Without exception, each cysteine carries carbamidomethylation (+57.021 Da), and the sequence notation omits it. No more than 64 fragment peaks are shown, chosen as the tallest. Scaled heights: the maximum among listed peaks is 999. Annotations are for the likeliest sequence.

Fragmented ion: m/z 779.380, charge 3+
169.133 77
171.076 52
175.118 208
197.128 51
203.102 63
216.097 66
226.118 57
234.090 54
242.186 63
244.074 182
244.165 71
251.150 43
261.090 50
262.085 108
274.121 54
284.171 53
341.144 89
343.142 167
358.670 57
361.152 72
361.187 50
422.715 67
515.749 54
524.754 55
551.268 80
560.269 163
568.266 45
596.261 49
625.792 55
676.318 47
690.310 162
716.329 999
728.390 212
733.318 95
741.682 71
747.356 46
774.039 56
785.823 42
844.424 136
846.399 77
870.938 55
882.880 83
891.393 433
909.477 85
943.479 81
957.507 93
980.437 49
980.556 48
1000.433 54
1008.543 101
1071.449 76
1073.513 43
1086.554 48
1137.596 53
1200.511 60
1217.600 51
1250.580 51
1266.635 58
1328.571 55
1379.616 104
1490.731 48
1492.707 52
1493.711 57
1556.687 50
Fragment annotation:
- y1 +R, 175.118
- y7, 716.329
- y7(2+), 358.670
- y8 +K, 844.424
- y8(2+), 422.715
- y9 +L, 957.507
- y10 +E, 1086.554
- y11 +M, 1217.600
- y14 +TTA, 1490.731
- y16(2+) +HI, 870.938
- y20(3+), 741.682
- b2 +IC, 274.121
- b5 +ANH, 596.261
- b6 +H, 733.318
- b7 +I, 846.399
- b9(2+) +TT, 524.754
- b10(2+) +A, 560.269
- b11 +M, 1250.580
- b11(2+), 625.792
- b12 +E, 1379.616
- b12(2+), 690.310
- b13 +L, 1492.707
- b9-H2O(2+), 515.749
- b10-H2O(2+), 551.268
- a5, 568.266
- TT internal, 203.102
- AGS internal, 216.097
- LK internal, 242.186
- HI internal, 251.150
- ME internal, 261.090
- b13+i, 1493.711
Assignment: ICANHHITTAMELKPNAGSDR
Est. probability: 99%
Chemical formula: C96H158N32O32S2
Calculated monoisotopic mass: 2335.1161 Da
Backbone bonds with an ion: 12 of 20
Organism: Sparus aurata
Observed mass: 2335.118 Da

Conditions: Species of origin: Sparus aurata. The protein sample was treated with trypsin for digestion. Mass spectrometer used: Q Exactive.